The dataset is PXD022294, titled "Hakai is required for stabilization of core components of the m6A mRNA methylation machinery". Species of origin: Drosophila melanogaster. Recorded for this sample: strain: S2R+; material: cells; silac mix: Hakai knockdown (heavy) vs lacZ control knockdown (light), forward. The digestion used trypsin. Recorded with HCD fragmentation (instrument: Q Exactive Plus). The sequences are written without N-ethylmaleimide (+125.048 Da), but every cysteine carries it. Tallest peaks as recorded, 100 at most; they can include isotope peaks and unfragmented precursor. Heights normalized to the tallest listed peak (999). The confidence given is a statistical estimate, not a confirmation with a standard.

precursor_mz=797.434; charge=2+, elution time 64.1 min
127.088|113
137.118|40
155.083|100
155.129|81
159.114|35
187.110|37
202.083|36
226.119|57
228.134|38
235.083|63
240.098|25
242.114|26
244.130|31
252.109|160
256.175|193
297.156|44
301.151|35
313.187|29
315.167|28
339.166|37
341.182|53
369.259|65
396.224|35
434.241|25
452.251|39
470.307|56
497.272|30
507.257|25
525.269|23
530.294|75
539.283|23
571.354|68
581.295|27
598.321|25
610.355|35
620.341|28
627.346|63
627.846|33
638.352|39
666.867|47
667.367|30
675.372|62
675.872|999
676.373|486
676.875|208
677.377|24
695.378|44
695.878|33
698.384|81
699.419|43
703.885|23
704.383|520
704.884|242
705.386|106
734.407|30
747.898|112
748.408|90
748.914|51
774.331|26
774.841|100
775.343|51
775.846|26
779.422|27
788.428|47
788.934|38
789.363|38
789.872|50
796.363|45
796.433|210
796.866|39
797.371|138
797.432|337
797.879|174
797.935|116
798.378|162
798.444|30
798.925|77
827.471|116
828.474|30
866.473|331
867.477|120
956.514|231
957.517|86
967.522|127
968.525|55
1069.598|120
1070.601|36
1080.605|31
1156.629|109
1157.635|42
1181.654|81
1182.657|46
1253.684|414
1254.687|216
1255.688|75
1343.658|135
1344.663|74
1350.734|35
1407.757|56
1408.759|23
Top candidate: VSGPPSLEQQTTITK[Label:13C(6)15N(2)] (99%)
Formula: C62[13C]6H116N16[15N]2O25 | Theoretical neutral mass: 1592.8501 Da | Share of listed intensity explained: 67% | Species: Drosophila melanogaster | Precursor neutral mass: 1592.853 Da
Labelled peaks:
127.09	internal GP-CO
137.12	y1-H2O
155.08	internal GP
155.13	y1
159.11	a2
187.11	b2
226.12	b3-H2O
242.11	internal SGP
244.13	b3
256.18	y2
313.19	a4
339.17	internal SGPP
341.18	b4
369.26	y3
470.31	y4
497.27	a6
507.26	b6-H2O
525.27	b6
571.35	y5
610.36	a7
620.34	b7-H2O
627.35	y11^2+
627.85	y11^2+ isotope
638.35	b7
666.87	y12-H2O^2+
667.37	y12-H2O^2+ isotope
675.87	y12^2+
676.37	y12^2+ isotope
676.88	y12^2+ 2nd isotope
677.38	y12^2+ 3rd isotope
695.38	y13-H2O^2+
695.88	y13-H2O^2+ isotope
699.42	y6
704.38	y13^2+
704.88	y13^2+ isotope
705.39	y13^2+ 2nd isotope
747.90	y14^2+
788.43	p-H2O^2+
788.93	p-H2O^2+ isotope
797.43	p^2+
797.94	p^2+ isotope
798.44	p^2+ 2nd isotope
827.47	y7
828.47	y7 isotope
956.51	y8
957.52	y8 isotope
1069.60	y9
1070.60	y9 isotope
1156.63	y10
1157.64	y10 isotope
1253.68	y11
1254.69	y11 isotope
1255.69	y11 2nd isotope
1350.73	y12
1407.76	y13
1408.76	y13 isotope